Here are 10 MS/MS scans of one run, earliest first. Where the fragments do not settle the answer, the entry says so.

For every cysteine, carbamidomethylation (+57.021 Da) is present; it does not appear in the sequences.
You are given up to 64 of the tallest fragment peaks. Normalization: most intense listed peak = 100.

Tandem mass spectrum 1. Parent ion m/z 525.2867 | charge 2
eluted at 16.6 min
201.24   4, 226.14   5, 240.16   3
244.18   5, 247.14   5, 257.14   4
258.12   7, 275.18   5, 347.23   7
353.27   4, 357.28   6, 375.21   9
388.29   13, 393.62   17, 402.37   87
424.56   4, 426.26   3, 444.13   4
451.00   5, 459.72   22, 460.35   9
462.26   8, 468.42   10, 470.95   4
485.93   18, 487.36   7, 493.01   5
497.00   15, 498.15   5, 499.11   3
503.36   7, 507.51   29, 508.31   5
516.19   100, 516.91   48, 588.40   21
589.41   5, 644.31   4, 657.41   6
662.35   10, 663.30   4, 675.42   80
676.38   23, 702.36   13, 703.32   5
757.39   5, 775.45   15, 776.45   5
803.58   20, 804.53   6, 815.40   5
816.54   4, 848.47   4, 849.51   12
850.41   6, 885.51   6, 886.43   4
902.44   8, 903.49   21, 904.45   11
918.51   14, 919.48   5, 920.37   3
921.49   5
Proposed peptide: MDKSTVLQK - very high
Formula: C44H80N12O15S
Matched peaks:
ion	m/z
y4++	244.18
b2	247.14
y2-H2O	257.14
y2	275.18
a3	347.23
b3-H2O	357.28
b3	375.21
y3	388.29
y7++	402.37
b4-H2O	444.13
y8++	459.72
b4	462.26
y4	487.36
parent-H2O++	516.19
y5	588.40
y5 iso1	589.41
b6-H2O	644.31
y6-H2O	657.41
b6	662.35
b6 iso1	663.30
y6	675.42
y6 iso1	676.38
b7-H2O	757.39
b7	775.45
b7 iso1	776.45
y7	803.58
y7 iso1	804.53
b8-H2O	885.51
b8	903.49
b8 iso1	904.45
y8	918.51
y8 iso1	919.48

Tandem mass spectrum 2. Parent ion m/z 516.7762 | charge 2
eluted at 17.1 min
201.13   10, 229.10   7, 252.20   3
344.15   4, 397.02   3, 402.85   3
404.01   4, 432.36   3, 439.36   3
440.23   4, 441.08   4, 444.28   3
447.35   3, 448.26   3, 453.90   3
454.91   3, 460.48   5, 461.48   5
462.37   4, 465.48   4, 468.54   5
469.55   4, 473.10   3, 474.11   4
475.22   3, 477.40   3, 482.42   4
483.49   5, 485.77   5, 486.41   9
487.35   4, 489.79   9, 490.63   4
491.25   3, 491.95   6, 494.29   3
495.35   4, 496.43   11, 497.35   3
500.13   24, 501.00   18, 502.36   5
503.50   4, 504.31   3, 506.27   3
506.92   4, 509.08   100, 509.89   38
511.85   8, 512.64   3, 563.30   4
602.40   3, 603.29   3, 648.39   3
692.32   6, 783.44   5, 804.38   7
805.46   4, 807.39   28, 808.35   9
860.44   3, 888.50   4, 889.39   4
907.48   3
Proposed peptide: unassigned

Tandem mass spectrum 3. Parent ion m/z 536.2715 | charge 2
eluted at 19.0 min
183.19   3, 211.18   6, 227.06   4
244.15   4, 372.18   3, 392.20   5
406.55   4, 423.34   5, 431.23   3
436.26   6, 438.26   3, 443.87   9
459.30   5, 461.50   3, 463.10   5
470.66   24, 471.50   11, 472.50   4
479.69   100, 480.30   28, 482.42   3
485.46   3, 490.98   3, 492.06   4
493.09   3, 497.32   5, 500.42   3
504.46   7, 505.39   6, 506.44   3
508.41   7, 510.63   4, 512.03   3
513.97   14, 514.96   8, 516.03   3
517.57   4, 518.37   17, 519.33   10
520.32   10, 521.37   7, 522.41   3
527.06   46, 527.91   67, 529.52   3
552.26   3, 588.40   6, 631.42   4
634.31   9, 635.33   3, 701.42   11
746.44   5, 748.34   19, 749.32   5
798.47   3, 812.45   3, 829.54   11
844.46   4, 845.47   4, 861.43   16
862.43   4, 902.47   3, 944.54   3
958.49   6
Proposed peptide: IPLNNGAGCR - high
Formula: C43H74N16O14S
Matched peaks:
ion	m/z
a2	183.19
b2	211.18
y3	392.20
y8++	431.23
b4	438.26
y9++	479.69
parent-H2O++	527.06
b5	552.26
y6	634.31
y6 iso1	635.33
y7	748.34
y7 iso1	749.32
y8-NH3	844.46
y8	861.43
y8 iso1	862.43
y9	958.49

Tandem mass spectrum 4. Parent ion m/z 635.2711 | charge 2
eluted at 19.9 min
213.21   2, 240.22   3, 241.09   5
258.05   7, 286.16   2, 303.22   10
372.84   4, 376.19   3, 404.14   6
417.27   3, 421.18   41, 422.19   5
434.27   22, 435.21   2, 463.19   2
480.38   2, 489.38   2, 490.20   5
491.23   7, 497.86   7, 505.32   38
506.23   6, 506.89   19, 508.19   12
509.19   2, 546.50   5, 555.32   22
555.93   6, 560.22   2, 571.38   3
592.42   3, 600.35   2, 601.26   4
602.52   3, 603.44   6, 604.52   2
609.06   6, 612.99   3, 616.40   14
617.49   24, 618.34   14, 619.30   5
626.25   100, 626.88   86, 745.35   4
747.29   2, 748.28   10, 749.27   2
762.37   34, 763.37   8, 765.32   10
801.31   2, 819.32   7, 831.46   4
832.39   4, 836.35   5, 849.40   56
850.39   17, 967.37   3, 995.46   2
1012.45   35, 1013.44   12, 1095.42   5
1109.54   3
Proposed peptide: CPYSQEAMQR - very high
Formula: C51H80N16O18S2
Matched peaks:
ion	m/z
b2-H2O	240.22
b2	258.05
y2-NH3	286.16
y2	303.22
y3-NH3	417.27
b3	421.18
b3 iso1	422.19
y3	434.27
y3 iso1	435.21
b4-H2O	490.20
y4	505.32
y4 iso1	506.23
y8++	506.89
b4	508.19
b4 iso1	509.19
y9++	555.32
y5-H2O	616.40
parent-H2O++	626.25
y6-NH3	745.35
b6-H2O	747.29
b6-NH3	748.28
b6-NH3 iso1	749.27
y6	762.37
y6 iso1	763.37
b6	765.32
b7-NH3	819.32
y7-H2O	831.46
b7	836.35
y7	849.40
y7 iso1	850.39
b8	967.37
y8-NH3	995.46
y8	1012.45
y8 iso1	1013.44
b9	1095.42
y9	1109.54

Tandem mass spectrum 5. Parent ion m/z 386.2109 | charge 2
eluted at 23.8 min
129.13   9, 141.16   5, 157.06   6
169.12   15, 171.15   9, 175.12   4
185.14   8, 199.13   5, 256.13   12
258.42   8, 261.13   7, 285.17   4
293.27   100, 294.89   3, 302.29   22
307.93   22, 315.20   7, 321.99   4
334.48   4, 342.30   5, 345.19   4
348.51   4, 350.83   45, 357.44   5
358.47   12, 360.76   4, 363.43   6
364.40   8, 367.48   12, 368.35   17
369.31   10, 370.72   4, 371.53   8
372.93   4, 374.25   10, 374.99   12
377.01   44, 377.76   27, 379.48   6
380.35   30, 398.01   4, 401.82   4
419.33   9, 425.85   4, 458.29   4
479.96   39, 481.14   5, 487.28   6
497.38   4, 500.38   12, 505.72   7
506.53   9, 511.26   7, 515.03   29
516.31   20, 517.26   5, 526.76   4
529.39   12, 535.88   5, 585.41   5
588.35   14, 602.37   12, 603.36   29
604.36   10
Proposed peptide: no confident match

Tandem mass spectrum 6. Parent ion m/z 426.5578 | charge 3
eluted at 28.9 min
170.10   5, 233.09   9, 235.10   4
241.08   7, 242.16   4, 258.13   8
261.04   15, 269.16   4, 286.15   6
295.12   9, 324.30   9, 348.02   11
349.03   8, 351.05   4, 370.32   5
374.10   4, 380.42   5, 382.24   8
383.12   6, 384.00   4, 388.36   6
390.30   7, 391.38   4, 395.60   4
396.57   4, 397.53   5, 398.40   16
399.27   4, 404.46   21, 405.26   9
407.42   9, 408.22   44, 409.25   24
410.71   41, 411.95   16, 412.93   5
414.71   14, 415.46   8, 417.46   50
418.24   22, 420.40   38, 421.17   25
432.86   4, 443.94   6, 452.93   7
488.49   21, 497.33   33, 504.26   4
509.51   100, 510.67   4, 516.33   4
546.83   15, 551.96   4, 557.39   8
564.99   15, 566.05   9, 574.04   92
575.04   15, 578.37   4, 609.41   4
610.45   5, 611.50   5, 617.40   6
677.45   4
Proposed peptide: no peptide assigned

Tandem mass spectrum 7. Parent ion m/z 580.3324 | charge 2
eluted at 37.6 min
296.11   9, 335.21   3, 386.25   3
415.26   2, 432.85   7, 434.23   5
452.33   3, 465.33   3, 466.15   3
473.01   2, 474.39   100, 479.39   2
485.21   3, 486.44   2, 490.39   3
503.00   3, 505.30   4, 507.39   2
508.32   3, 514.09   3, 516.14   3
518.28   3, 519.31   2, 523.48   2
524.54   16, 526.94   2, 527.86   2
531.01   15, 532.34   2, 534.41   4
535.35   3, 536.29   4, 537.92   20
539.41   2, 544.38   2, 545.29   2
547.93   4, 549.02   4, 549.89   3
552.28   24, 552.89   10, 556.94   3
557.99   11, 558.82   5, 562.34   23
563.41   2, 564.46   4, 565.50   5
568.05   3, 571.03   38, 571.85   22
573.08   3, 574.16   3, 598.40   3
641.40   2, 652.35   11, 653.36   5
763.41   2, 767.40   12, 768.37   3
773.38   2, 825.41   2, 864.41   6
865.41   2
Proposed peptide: none found

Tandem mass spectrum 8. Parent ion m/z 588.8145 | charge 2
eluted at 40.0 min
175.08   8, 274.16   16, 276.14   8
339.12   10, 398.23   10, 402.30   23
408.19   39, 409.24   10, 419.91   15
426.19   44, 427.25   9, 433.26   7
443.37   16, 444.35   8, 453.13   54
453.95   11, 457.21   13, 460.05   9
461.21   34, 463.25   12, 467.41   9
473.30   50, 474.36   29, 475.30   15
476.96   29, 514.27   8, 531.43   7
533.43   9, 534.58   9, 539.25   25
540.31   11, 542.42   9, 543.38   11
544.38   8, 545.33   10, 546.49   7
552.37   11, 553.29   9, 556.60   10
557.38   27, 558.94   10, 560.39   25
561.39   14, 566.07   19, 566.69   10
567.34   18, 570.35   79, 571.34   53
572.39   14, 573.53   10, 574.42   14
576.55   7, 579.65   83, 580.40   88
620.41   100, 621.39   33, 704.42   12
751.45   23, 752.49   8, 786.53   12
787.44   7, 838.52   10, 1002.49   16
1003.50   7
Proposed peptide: (pyro)-QLNSMFAKVR - very high
Formula: C52H85N15O14S
Matched peaks:
ion	m/z
y1	175.08
y2	274.16
b3	339.12
a4	398.23
y3	402.30
b4-H2O	408.19
y7++	419.91
b4	426.19
b4 iso1	427.25
y4	473.30
y8++	476.96
y9++	533.43
b5-H2O	539.25
b5-H2O iso1	540.31
b5	557.38
parent-H2O++	579.65
y5	620.41
y5 iso1	621.39
b6	704.42
y6	751.45
y6 iso1	752.49
y7	838.52
b9	1002.49
b9 iso1	1003.50

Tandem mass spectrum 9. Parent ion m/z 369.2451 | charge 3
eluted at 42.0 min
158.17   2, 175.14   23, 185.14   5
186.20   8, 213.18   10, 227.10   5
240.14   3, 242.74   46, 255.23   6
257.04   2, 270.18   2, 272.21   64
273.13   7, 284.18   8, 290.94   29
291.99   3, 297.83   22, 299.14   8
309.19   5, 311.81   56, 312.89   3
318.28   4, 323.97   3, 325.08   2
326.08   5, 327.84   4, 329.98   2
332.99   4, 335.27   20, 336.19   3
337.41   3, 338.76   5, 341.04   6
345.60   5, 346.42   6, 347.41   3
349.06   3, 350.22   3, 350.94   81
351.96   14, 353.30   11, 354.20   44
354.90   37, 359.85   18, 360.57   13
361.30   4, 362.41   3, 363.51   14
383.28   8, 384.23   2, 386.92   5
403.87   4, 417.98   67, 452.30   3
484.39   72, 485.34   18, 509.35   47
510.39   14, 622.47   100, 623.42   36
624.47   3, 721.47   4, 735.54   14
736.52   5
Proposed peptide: QLLRLLPPR - very low
Matched peaks:
ion	m/z
y1	175.14
y2	272.21
parent-H2O+++	363.51
b7++	417.98

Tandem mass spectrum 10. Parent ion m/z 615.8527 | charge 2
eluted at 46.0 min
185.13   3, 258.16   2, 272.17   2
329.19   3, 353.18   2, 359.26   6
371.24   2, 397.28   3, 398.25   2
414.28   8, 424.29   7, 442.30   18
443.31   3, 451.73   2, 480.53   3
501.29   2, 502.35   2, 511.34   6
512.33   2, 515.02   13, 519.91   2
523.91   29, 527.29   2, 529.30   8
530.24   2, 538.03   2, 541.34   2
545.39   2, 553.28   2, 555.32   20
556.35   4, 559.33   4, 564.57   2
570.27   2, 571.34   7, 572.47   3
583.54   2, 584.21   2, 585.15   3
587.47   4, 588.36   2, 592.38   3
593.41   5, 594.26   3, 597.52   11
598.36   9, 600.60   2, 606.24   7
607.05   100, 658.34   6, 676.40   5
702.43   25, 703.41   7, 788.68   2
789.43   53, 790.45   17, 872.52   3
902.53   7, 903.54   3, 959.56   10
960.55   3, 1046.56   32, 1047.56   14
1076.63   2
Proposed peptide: KEALLTM(ox)RPR - low
Matched peaks:
ion	m/z
b2	258.16
y2	272.17
b3	329.19
a4	414.28
b4-H2O	424.29
b4	442.30
b4 iso1	443.31
b5	555.32
b5 iso1	556.35
parent-H2O++	607.05
y5-H2O	658.34
y5	676.40
y6	789.43
y6 iso1	790.45
y7	902.53
y7 iso1	903.54
b8	959.56
b8 iso1	960.55

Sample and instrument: Synthetic tryptic peptide pools, 1 h LC gradient, Orbitrap Fusion Lumos, DDA with HCD, ion trap CID, ETD fragmentation methods. The sample: run type: standard; material: synthetic tryptic peptide pool. Frag. method: CID. MS2 resolution: low (0.5 m/z tolerance). Material: synthetic peptides.